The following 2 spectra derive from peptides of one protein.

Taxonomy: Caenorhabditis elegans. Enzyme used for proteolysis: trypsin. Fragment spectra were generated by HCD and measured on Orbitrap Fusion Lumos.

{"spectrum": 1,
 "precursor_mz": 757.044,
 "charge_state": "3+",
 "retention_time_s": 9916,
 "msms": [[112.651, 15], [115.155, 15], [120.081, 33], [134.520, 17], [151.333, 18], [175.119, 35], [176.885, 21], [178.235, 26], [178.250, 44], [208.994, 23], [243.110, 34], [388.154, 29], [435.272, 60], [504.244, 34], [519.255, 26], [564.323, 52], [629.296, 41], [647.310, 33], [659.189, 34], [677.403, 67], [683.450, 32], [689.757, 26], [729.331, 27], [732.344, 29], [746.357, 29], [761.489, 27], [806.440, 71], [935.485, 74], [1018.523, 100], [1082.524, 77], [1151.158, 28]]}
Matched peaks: y1 (175.119) | y3 (435.272) | y4 (564.323) | y5 (677.403) | y6 (806.440) | y7 (935.485) | y8 (1082.524) | b4 (504.244) | b6 (746.357) | y8-CH4SO (1018.523) | b6-NH3 (729.331) | int QN (243.110) | immonium F (120.081)
Rank 1: IDFQNQVQTLM[+15.9949]EELEFLR
Probability correct: 99%
Other possibilities: -

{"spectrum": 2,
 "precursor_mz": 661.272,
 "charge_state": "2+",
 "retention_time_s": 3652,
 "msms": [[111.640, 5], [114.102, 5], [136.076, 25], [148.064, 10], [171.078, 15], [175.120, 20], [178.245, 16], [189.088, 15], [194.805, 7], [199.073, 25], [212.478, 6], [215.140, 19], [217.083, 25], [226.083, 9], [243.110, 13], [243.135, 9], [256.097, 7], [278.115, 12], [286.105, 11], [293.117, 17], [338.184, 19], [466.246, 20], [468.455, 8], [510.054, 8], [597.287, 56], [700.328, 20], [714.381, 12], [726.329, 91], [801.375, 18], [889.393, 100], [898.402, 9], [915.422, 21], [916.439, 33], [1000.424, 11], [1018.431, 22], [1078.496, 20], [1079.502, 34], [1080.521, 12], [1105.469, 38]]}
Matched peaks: y1 (175.120) | y2 (338.184) | y3 (466.246) | y4 (597.287) | y5 (726.329) | y6 (889.393) | y7 (1018.431) | y8 (1105.469) | b2 (217.083) | y7-H2O (1000.424) | b2-H2O (199.073) | b3-H2O (286.105) | a2 (189.088) | int EY (293.117) | immonium Y (136.076)
Rank 1: ESSEYEMQYR
Probability correct: 99%
Other possibilities: -

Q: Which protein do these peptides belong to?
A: Intermediate filament protein ifb-1 (ifb-1, Q19289).

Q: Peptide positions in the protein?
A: ESSEYEMQYR (6-15), IDFQNQVQTLMEELEFLR (241-258).

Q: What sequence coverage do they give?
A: They cover 5% of the protein, 28 of its 589 residues.